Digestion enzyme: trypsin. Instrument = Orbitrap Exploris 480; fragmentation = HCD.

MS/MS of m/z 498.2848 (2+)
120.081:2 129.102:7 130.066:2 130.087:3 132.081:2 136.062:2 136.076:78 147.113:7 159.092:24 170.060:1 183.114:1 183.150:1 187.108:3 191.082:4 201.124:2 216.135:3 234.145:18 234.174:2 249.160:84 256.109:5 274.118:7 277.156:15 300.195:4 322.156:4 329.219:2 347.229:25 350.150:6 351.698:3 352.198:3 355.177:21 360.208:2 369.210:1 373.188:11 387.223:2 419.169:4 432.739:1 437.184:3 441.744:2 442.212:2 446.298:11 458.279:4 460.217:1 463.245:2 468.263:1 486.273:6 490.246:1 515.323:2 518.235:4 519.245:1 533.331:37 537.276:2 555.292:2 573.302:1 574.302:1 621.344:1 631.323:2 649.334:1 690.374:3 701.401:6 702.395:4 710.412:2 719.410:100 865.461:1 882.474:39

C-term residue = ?
The residue is lysine (K).

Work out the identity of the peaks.
y1-H2O (129.102), y1-NH3 (130.087), Y immonium (136.076), y1 (147.113), W immonium (159.092), internal LS-H2O (183.114), internal SV (187.108), internal LS (201.124), y2-H2O (216.135), y2 (234.145), a2 (249.160), internal WS-H2O (256.109), internal WS (274.118), b2 (277.156), internal SVL (300.195), internal YW-CO (322.156), y3-H2O (329.219), y3 (347.229), internal YW (350.150), y6-NH3++ (351.698), internal WSV-H2O (355.177), y6++ (360.208), internal WSV (373.188), internal SVLS (387.223), internal YWS-H2O (419.169), y7-H2O++ (432.739), internal YWS (437.184), y7++ (441.744), y4 (446.298), internal WSVL (486.273), y5-H2O (515.323), y5 (533.331), a5 (621.344), b5-H2O (631.323), b5 (649.334), y6-H2O (701.401), y6 (719.410), y7 (882.474)

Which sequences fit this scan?
IYWSVLSK
Confidence: confident
Close rivals: none

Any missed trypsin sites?
It has none.

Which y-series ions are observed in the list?
y1, y2, y3, y4, y5, y6 and y7.